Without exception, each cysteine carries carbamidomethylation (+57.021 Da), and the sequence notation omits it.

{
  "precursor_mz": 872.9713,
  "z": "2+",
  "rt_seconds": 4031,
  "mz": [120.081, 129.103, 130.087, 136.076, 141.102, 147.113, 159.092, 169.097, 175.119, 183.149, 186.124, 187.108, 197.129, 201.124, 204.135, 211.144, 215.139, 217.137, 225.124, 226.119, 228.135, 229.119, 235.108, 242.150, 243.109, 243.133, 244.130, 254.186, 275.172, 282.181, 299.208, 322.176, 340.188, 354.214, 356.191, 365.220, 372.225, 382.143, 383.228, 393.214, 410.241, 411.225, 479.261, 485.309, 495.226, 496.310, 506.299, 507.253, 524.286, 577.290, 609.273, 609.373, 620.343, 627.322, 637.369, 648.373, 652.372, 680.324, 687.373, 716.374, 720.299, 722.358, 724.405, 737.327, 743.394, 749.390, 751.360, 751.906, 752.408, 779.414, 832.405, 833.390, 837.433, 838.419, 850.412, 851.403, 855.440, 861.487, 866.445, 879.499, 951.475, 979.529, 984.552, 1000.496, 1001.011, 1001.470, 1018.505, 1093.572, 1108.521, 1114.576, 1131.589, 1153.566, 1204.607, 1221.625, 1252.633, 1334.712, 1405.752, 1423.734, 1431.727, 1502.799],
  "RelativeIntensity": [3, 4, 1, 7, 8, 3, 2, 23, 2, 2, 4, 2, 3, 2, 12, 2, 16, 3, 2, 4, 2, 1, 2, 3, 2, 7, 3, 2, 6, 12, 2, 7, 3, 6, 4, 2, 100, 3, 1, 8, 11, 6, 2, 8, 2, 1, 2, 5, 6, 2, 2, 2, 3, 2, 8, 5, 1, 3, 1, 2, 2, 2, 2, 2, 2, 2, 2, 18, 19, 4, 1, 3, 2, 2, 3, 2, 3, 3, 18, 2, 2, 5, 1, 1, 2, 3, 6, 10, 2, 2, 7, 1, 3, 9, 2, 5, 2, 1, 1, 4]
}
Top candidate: ELPALQNISMYIPAGK
Confidence in the match: very strong, 99%
Next best: none
Modified residues: none
Error: +2.9 ppm
Intensity explained: 80%
Backbone bonds with an ion: 14 of 15
Order not shown by the fragments: E1-L2
Marked peaks: 147.113 = y1, 204.135 = y2, 275.172 = y3, 372.225 = y4, 485.309 = y5, 648.373 = y6, 779.414 = y7, 866.445 = y8, 979.529 = y9, 1093.572 = y10, 1221.625 = y11, 1334.712 = y12, 1405.752 = y13, 1502.799 = y14, 751.906 = y14^2, 243.133 = b2, 340.188 = b3, 411.225 = b4, 652.372 = b6, 879.499 = b8, 129.103 = y1-H2O, 130.087 = y1-NH3, 186.124 = y2-H2O, 187.108 = y2-NH3, 354.214 = y4-H2O, 1204.607 = y11-NH3, 743.394 = y14-NH3^2, 225.124 = b2-H2O, 322.176 = b3-H2O, 393.214 = b4-H2O, 506.299 = b5-H2O, 749.390 = b7-NH3, 861.487 = b8-H2O, 215.139 = a2, 383.228 = a4, 141.102 = int(PA-CO), 169.097 = int(PA), 183.149 = int(LP-CO), 201.124 = int(IS), 211.144 = int(LP), 226.119 = int(PAG), 228.135 = int(NI), 242.150 = int(LQ), 243.109 = int(QN), 282.181 = int(LPA), 356.191 = int(LQN), 382.143 = int(SMY), 410.241 = int(PALQ), 495.226 = int(ISMY), 524.286 = int(PALQN), 637.369 = int(PALQNI), 136.076 = imm Y, 752.408 = y14^2 13C

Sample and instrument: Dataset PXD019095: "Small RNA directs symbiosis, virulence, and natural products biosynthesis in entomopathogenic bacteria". In terms of species, the sample is from Photorhabdus laumondii. The digest was prepared with trypsin. Instrument = Q Exactive.